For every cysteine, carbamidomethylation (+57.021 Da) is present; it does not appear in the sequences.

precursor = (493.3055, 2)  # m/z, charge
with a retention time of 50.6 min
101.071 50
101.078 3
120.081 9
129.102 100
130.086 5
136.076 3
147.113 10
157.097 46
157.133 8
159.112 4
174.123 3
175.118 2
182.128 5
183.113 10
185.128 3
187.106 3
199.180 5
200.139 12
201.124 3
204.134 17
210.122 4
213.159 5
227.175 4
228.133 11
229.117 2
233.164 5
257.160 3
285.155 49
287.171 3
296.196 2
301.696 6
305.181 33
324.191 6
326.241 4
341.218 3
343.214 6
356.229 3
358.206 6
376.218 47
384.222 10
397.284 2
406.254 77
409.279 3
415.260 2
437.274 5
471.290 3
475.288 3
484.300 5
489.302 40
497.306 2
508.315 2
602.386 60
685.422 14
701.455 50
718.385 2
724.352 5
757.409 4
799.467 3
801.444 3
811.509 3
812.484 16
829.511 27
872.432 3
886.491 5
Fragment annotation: y1 = 147.113 | y2 = 204.134 | y3 = 305.181 | y4 = 376.218 | y5 = 489.302 | y6 = 602.386 | y6^2 = 301.696 | y7 = 701.455 | y8 = 829.511 | y8^2 = 415.260 | b2 = 157.097 | b3 = 285.155 | b4 = 384.222 | b5 = 497.306 | y1-NH3 = 130.086 | y2-NH3 = 187.106 | y3-H2O = 287.171 | y4-H2O = 358.206 | y5-H2O = 471.290 | y8-H2O = 811.509 | y8-NH3 = 812.484 | y8-H2O^2 = 406.254 | a2 = 129.102 | a3 = 257.160 | a4 = 356.229 | p-H2O^2 = 484.300 | internal-IA-CO = 157.133 | internal-IA = 185.128 | internal-II-CO = 199.180 | internal-VQ-CO = 200.139 | internal-VI = 213.159 | internal-II = 227.175 | internal-VQ = 228.133 | internal-VII = 326.241 | internal-QVI = 341.218 | imm Q = 101.071
Peptide matches:
1) GVQVIIATGK (99%)
Chemical formula: C44H80N12O13
Mass error: -0.3 ppm
Explained intensity: 86%
Bond coverage: 8 of 9
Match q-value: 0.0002
Residues the ladder does not order: G1-V2

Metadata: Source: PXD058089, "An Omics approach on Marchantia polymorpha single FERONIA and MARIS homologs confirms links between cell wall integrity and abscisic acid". This sample is of Marchantia polymorpha origin. Conditions of this sample: run type: fraction series; material: thallus with rhizoids; pooled conditions: Tak-1, Tak-2, Mpfer-1, Mpmri-1; extract: strong cation exchange fractionation; fraction: SCX fraction 5. The protein sample was treated with trypsin for digestion. Acquisition details: instrument Q Exactive Plus, fragmentation HCD.